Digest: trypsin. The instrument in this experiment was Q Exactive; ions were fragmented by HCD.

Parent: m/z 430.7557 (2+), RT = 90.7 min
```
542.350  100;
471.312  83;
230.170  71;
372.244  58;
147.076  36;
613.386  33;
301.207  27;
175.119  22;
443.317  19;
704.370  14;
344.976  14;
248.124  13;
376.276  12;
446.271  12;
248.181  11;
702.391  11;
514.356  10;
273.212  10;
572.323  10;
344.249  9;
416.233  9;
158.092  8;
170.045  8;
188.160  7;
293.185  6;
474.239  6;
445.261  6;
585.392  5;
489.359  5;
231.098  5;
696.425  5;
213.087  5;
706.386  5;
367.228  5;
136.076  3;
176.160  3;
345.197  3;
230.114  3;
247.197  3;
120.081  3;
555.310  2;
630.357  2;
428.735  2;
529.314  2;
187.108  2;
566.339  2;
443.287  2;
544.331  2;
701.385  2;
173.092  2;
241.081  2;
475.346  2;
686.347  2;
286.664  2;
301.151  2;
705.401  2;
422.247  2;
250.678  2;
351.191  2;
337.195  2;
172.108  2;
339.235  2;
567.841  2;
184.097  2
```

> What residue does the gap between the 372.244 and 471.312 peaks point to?
Gap of 99.068 observed, consistent with residue mass 99.068 for valine (V).

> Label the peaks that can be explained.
[(147.076, "y1"), (248.124, "y2"), (301.207, "b1"), (372.244, "b2"), (471.312, "b3"), (542.350, "b4"), (613.386, "b5"), (230.114, "y2-H2O"), (231.098, "y2-NH3"), (301.151, "y3-H2O"), (696.425, "b6-H2O"), (273.212, "a1"), (344.249, "a2"), (443.317, "a3"), (514.356, "a4"), (585.392, "a5"), (173.092, "internal AT"), (230.170, "tag ion")]

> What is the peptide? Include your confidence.
(+229.16)-AAVAATQ, probability 98%

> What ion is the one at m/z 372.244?
mz=372.244; ion=b2; description=the first 2 residues (AA), charge 1+